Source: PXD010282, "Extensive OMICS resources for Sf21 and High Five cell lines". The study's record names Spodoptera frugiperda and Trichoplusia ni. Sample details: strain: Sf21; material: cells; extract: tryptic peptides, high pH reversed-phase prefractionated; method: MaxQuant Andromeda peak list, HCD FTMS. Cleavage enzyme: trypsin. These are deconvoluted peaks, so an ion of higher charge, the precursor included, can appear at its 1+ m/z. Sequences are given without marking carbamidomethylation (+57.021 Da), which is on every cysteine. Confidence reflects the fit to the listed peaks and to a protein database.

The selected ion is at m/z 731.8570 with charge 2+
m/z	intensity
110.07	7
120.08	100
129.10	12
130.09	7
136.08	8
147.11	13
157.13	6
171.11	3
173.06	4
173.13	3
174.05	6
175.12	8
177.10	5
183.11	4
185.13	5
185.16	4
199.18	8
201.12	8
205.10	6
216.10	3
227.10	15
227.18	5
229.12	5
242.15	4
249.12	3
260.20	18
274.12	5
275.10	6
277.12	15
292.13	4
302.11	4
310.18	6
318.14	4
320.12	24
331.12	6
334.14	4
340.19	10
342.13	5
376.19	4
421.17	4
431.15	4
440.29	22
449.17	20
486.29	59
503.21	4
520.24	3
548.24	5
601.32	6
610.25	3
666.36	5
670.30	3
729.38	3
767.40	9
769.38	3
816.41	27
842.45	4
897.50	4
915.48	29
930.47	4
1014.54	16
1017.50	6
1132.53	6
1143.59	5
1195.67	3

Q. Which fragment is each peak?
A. y1 (147.11); y2 (260.20); y4 (486.29); y5 (601.32); y6 (729.38); y7 (816.41); y8 (915.48); y9 (1014.54); y10 (1143.59); b2 (173.06); b3 (320.12); b4 (449.17); b5 (548.24); y1-H2O (129.10); y1-NH3 (130.09); b3-H2O (302.11); b4-H2O (431.15); a3 (292.13); a4 (421.17); a5 (520.24); int(GF-CO) (177.10); int(EV-CO) (201.12); int(GF) (205.10); int(SQ) (216.10); int(PE) (227.10); int(EV) (229.12); int(FE-CO) (249.12); int(FE) (277.12); int(SQD) (331.12); int(GFE) (334.14); int(PEL) (340.19); int(DPE) (342.13); int(FEV) (376.19); immonium F (120.08)

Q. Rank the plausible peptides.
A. DGFEVVSQDPELK
Chance of being right: 99%
Could also be: -